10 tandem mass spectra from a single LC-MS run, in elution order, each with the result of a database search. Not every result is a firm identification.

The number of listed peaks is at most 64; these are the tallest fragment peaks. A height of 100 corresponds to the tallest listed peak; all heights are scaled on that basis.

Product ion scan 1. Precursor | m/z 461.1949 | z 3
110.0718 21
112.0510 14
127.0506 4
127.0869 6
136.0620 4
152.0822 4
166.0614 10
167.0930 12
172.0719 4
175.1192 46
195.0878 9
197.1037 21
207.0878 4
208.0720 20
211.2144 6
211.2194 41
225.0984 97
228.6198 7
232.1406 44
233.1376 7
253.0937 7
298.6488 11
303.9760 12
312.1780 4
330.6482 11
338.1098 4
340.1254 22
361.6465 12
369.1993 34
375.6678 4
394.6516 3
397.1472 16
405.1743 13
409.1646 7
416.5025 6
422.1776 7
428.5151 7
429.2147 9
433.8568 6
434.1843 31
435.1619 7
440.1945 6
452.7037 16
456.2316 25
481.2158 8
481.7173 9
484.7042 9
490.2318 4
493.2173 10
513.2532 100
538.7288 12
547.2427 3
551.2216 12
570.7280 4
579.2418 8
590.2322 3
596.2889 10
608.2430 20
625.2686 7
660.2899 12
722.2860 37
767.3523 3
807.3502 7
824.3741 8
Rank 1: SHDGPGGNM[Oxidation]GSGHR, probability 99%
Precursor mass error: +2.9 ppm
Bonds covered: 11 of 13
Assigned peaks: imm H = 110.0718, int GH-CO = 167.0930, int GN = 172.0719, y1 = 175.1192, int GH = 195.0878, a2 = 197.1037, b2-H2O = 207.0878, b2 = 225.0984, y4++ = 228.6198, int HD = 253.0937, y6-CH4SO++ = 298.6488, y2 = 312.1780, y6++ = 330.6482, b3 = 340.1254, b8++ = 361.6465, y3 = 369.1993, b4 = 397.1472, b9++ = 435.1619, y4 = 456.2316, y10-NH3++ = 484.7042, y10++ = 493.2173, y5 = 513.2532, y12-CH4SO++ = 547.2427, b6 = 551.2216, y12-NH3++ = 570.7280, y12++ = 579.2418, b7-H2O = 590.2322, y6-CH4SO = 596.2889, b7 = 608.2430, y6 = 660.2899, b8 = 722.2860, y8-CH4SO = 767.3523, y9-CH4SO = 824.3741

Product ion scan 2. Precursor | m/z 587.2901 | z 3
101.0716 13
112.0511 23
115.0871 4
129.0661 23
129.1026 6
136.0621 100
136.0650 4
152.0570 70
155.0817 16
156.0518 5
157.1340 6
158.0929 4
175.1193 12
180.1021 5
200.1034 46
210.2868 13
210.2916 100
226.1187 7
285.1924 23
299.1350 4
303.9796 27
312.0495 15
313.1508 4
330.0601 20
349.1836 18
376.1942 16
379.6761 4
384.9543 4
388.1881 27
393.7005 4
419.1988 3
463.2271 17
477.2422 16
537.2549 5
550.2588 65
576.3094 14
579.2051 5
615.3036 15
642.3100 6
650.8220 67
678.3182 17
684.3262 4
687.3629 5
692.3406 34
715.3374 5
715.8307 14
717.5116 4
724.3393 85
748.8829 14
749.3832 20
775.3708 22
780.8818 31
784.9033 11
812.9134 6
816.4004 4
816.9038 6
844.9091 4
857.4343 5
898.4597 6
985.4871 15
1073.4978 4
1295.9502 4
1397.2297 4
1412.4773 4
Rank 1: AGALM[Oxidation]ARPNSPQSSGSGR, probability 99%
Precursor mass error: +3.0 ppm
Bonds covered: 14 of 17
Assigned peaks: a2 = 101.0716, b2 = 129.0661, y1-NH3 = 158.0929, y1 = 175.1193, b3 = 200.1034, int PQ = 226.1187, int PNS = 299.1350, int SPQ = 313.1508, y4 = 376.1942, y8-NH3++ = 379.6761, y8++ = 388.1881, y5 = 463.2271, y11++ = 537.2549, y6 = 550.2588, y12++ = 615.3036, y13-NH3++ = 642.3100, y13++ = 650.8220, y7 = 678.3182, b14-NH3++ = 684.3262, b7 = 687.3629, y14-CH4SO++ = 692.3406, y14-H2O++ = 715.3374, y14-NH3++ = 715.8307, y14++ = 724.3393, y15-CH4SO++ = 748.8829, y15-CH4SO++ isotope = 749.3832, y8 = 775.3708, y15++ = 780.8818, y17-CH4SO++ = 812.9134, y16++ = 816.4004, y16++ isotope = 816.9038, y17++ = 844.9091, b9 = 898.4597, b10 = 985.4871, y11 = 1073.4978

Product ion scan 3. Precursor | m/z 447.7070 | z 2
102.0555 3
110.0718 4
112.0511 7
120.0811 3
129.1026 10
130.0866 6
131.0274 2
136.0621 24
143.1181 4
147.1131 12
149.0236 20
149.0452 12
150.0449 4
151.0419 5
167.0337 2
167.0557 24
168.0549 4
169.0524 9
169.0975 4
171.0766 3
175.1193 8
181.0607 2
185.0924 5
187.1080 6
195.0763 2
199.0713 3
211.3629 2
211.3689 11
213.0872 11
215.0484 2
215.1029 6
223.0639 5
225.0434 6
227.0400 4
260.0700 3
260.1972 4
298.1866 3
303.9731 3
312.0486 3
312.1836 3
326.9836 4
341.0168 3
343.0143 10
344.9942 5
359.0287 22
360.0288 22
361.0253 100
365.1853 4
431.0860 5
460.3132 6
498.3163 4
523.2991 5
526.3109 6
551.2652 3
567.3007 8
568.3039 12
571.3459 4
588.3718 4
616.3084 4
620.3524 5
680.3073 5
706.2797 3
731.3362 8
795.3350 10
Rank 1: VDEWM[Oxidation]AK, probability 90%
Precursor mass error: +4.6 ppm
Bonds covered: 5 of 6
Assigned peaks: imm E = 102.0555, y1-H2O = 129.1026, y1-NH3 = 130.0866, y1 = 147.1131, a2 = 187.1080, b2 = 215.1029, y3 = 365.1853, y4 = 551.2652, y5-CH4SO = 616.3084, y5 = 680.3073, y6-CH4SO = 731.3362, y6 = 795.3350

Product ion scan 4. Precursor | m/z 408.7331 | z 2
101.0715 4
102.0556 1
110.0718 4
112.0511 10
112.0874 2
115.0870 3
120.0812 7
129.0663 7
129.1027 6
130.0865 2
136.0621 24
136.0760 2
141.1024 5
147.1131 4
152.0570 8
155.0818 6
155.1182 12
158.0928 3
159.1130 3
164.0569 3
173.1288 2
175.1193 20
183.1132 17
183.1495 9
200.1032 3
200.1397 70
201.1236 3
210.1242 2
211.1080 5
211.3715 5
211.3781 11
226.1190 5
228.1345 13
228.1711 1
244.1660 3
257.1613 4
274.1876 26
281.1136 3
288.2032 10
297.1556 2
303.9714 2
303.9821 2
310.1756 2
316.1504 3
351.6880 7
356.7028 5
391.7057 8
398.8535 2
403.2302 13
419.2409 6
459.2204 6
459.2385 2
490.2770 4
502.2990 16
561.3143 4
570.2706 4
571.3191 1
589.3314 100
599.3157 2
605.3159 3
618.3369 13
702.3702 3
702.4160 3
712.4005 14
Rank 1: NLSVEVR, probability 99%
Precursor mass error: +1.9 ppm
Bonds covered: 6 of 6
Assigned peaks: imm E = 102.0556, imm R-NH3 = 112.0874, y1-NH3 = 158.0928, int LS-CO = 173.1288, y1 = 175.1193, int LS-H2O = 183.1132, a2 = 200.1397, int LS = 201.1236, b2-H2O = 210.1242, b2-NH3 = 211.1080, b2 = 228.1345, y2-NH3 = 257.1613, y2 = 274.1876, b3-H2O = 297.1556, int SVE = 316.1504, y3 = 403.2302, y4 = 502.2990, y5-H2O = 571.3191, y5 = 589.3314, y6 = 702.4160

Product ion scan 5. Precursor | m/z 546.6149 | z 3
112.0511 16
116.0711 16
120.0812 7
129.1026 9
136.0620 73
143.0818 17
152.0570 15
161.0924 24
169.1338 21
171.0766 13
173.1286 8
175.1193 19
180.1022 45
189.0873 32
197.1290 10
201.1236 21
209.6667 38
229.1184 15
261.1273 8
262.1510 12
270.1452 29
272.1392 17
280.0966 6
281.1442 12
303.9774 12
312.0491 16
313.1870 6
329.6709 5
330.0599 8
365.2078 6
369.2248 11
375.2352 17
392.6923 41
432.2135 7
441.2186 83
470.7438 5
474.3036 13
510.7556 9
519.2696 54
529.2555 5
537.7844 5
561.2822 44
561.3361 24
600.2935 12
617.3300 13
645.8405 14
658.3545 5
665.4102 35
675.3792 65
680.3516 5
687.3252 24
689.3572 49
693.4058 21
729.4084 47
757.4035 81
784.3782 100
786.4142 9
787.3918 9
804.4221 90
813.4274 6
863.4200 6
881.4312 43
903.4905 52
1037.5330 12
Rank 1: RLM[Oxidation]SGPVPPSAC[Carbamidomethyl]PPR, probability 99%
Precursor mass error: +3.1 ppm
Bonds covered: 9 of 14
Assigned peaks: y1 = 175.1193, b5-H2O++ = 272.1392, b5++ = 281.1442, b6++ = 329.6709, y3 = 369.2248, y7++ = 392.6923, y8-H2O++ = 432.2135, y8++ = 441.2186, y4 = 529.2555, b5 = 561.2822, y5 = 600.2935, y6 = 687.3252, b7-CH4SO = 693.4058, a7 = 729.4084, b7 = 757.4035, y7 = 784.3782, y8-H2O = 863.4200, y8 = 881.4312

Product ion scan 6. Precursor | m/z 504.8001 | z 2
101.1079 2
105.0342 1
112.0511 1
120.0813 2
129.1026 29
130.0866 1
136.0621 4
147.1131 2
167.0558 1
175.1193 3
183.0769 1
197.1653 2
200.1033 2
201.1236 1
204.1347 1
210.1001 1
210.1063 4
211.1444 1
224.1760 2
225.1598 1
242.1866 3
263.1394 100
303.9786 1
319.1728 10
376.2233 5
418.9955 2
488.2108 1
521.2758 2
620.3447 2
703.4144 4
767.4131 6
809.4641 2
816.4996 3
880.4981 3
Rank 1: KLFVGM[Oxidation]LGK, probability 90%
Precursor mass error: +1.9 ppm
Bonds covered: 6 of 8
Assigned peaks: a1 = 101.1079, imm F = 120.0813, y1-H2O = 129.1026, y1-NH3 = 130.0866, y1 = 147.1131, y2 = 204.1347, b2-H2O = 224.1760, b2-NH3 = 225.1598, b2 = 242.1866, y5 = 521.2758, y6 = 620.3447, y7-CH4SO = 703.4144, y7 = 767.4131, y8-CH4SO = 816.4996, y8 = 880.4981

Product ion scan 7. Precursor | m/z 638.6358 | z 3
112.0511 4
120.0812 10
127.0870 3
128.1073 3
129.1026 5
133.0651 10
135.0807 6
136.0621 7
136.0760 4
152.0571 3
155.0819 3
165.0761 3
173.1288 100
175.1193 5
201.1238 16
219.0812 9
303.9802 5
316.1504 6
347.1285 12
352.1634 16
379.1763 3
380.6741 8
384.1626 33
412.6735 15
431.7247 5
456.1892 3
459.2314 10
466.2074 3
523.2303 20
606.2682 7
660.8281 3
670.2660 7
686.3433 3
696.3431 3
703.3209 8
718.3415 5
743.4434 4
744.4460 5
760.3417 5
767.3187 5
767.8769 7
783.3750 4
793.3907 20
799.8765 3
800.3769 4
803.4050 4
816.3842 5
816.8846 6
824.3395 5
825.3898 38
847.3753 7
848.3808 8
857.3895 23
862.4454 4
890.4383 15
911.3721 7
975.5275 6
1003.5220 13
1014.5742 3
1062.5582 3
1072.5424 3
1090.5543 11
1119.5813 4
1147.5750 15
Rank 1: SIDVDRGFLSGPM[Oxidation]GSGM[Oxidation]R, probability 99%
Precursor mass error: +4.4 ppm
Bonds covered: 12 of 17
Assigned peaks: imm F = 120.0812, int GP-CO = 127.0870, int GP = 155.0819, a2 = 173.1288, y1 = 175.1193, b2 = 201.1238, b3 = 316.1504, y7-CH4SO++ = 352.1634, y3 = 379.1763, y8-CH4SO++ = 380.6741, y7++ = 384.1626, y8++ = 412.6735, y9++ = 456.1892, y5-CH4SO = 459.2314, y4 = 466.2074, y5 = 523.2303, y12-NH3++ = 606.2682, y6 = 670.2660, b6 = 686.3433, y7-CH4SO = 703.3209, y8-CH4SO = 760.3417, y7 = 767.3187, y15-CH4SO++ = 767.8769, y15++ = 799.8765, y15++ isotope = 800.3769, y8 = 824.3395, y16-CH4SO++ = 825.3898, y9-CH4SO = 847.3753, y16-H2O++ = 848.3808, y16++ = 857.3895, a8 = 862.4454, b8 = 890.4383, y9 = 911.3721, a9 = 975.5275, b9 = 1003.5220, a10 = 1062.5582, b10-H2O = 1072.5424, b10 = 1090.5543, a11 = 1119.5813, b11 = 1147.5750

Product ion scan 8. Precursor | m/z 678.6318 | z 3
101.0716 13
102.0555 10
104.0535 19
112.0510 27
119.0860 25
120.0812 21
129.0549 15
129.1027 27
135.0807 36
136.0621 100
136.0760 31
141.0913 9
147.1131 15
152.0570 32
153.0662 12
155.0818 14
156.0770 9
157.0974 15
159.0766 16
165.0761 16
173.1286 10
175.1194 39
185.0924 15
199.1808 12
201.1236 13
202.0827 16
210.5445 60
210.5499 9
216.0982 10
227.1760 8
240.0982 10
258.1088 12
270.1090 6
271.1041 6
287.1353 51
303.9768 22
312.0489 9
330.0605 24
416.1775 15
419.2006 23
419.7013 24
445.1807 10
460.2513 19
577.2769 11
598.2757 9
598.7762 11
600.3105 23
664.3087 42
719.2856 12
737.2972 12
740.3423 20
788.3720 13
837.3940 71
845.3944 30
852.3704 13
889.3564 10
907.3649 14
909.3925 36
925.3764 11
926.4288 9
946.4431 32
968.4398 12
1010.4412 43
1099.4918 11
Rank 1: LGGSM[Oxidation]SGMSTVTGGMGM[Oxidation]GLDR, probability 55% / LGGSMSGM[Oxidation]STVTGGMGM[Oxidation]GLDR, probability 35%
The site of the modification is ambiguous.
Assigned peaks (first sequence): imm M = 104.0535, y1 = 175.1194, y4 = 460.2513, y6-CH4SO = 600.3105, y6 = 664.3087, b8-H2O = 719.2856, b8 = 737.2972, y8-CH4SO = 788.3720, y9-CH4SO = 845.3944, y8 = 852.3704, b10-H2O = 907.3649, y9 = 909.3925, b10 = 925.3764, y10-CH4SO = 946.4431, y10 = 1010.4412
Likely also present: ASEQIYGSPSSSPYEC[Carbamidomethyl]LR (3+), giving b2 = 159.0766, b4 = 416.1775, y4 = 577.2769, y5 = 740.3423, y6 = 837.3940

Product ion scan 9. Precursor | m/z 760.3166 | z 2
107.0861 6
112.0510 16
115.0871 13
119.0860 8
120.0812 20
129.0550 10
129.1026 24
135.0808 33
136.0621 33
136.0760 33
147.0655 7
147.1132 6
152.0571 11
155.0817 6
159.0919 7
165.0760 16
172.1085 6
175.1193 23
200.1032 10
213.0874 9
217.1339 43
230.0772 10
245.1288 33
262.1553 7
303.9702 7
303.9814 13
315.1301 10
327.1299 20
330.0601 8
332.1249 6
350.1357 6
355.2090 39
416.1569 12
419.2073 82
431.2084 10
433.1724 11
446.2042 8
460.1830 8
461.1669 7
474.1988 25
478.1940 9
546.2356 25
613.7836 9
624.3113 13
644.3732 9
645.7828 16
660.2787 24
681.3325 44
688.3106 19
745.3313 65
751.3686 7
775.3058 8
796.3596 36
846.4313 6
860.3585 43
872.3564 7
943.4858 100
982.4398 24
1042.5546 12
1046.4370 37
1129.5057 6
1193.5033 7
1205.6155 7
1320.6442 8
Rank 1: GGDPFWDGPGDPM[Oxidation]R, probability 99%
Precursor mass error: -0.7 ppm
Bonds covered: 8 of 13
Assigned peaks: imm F = 120.0812, imm W = 159.0919, y1 = 175.1193, b3 = 230.0772, b4 = 327.1299, y3-CH4SO = 355.2090, y3 = 419.2073, int PFW = 431.2084, a5 = 446.2042, b5 = 474.1988, int DPFW = 546.2356, y11-CH4SO++ = 613.7836, y6-CH4SO = 624.3113, y11++ = 645.7828, b6 = 660.2787, y7-CH4SO = 681.3325, y6 = 688.3106, y7 = 745.3313, b7 = 775.3058, y8-CH4SO = 796.3596, y8 = 860.3585, y9-CH4SO = 982.4398, y9 = 1046.4370, y10-CH4SO = 1129.5057, y10 = 1193.5033

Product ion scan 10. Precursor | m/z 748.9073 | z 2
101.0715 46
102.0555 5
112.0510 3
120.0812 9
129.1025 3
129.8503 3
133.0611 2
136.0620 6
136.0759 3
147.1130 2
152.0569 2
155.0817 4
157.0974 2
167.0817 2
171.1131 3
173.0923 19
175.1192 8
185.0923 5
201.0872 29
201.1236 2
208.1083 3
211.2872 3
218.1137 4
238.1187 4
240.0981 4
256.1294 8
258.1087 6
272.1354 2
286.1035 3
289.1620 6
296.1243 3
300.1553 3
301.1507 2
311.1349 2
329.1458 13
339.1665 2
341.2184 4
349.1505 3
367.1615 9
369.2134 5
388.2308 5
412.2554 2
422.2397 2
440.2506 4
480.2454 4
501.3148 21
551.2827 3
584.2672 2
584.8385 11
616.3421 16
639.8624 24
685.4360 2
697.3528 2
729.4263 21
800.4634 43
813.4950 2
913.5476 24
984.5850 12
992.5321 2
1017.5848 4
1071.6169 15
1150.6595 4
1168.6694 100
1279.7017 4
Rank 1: AEQPSALALDLVNR, probability 99%
Precursor mass error: +0.4 ppm
Bonds covered: 12 of 13
Assigned peaks: imm Q = 101.0715, imm E = 102.0555, int PS-CO = 157.0974, int PS-H2O = 167.0817, a2 = 173.0923, y1 = 175.1192, int PS = 185.0923, b2 = 201.0872, int PSA-H2O = 238.1187, int EQ-H2O = 240.0981, int PSA = 256.1294, int EQ = 258.1087, y2-NH3 = 272.1354, y2 = 289.1620, int ALD = 300.1553, a3 = 301.1507, b3-H2O = 311.1349, b3 = 329.1458, int PSAL = 369.2134, y3 = 388.2308, int PSALA = 440.2506, y4 = 501.3148, b6 = 584.2672, y11++ = 584.8385, y5 = 616.3421, y12-H2O++ = 639.8624, b7 = 697.3528, y6 = 729.4263, y7 = 800.4634, y8 = 913.5476, y9 = 984.5850, y10 = 1071.6169, y11-H2O = 1150.6595, y11 = 1168.6694, y12-NH3 = 1279.7017

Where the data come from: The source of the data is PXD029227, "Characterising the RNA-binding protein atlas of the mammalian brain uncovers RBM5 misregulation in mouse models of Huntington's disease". The biological source of the sample is Mus musculus. Sample conditions: material: brain hemisphere dissociated cells; genotype: wild type (R6/2 littermate); treatment: UV cross-linked (254 nm); extract: oligo(dT) pull-down of RNA-bound peptides; method: Q Exactive HF, C18 nanoLC, DDA. Proteins were subjected to digestion with trypsin. Spectra were acquired by HCD fragmentation.